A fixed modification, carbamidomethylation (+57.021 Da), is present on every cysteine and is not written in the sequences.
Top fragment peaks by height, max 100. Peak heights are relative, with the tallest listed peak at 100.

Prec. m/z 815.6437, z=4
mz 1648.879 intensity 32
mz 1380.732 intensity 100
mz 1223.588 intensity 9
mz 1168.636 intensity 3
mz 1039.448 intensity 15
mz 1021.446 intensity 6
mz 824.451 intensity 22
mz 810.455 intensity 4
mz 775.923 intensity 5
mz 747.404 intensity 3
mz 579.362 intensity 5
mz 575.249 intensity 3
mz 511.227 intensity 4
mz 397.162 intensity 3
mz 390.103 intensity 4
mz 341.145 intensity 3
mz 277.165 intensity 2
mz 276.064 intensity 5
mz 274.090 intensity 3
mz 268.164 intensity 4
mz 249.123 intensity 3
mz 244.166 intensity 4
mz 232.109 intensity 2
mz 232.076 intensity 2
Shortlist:
1. LPHCVSEESLACDNPGLPENGYQILYKR (0.90)
Share of listed intensity explained: 74% | Bonds covered: 7 of 27 | Protein match: Seizure 6-like protein (SEZ6L, Q9BYH1) | Residues: 862-889 | Residues the ladder does not order: L1-S9, L10-A11, C12-N14, P18-I24, L25-R28
Labelled peaks: y4+ (579.362), y11+ (1380.732), y12++ (747.404), y13++ (775.923), y14++ (824.451), b9+ (1039.448), b11+ (1223.588), b9-H2O+ (1021.446), b9-H2O++ (511.227), internal AC (232.076), internal PGL (268.164), internal CD (276.064), internal PEN (341.145)

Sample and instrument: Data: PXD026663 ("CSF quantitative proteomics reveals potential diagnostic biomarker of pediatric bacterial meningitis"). Source organism: Homo sapiens. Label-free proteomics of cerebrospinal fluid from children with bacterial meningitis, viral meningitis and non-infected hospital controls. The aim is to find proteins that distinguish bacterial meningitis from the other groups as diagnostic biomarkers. Sample details: material: cerebrospinal fluid. Cleaved with trypsin. Acquisition instrument: Q Exactive. The software merged each recognised isotope cluster into one peak at charge 1.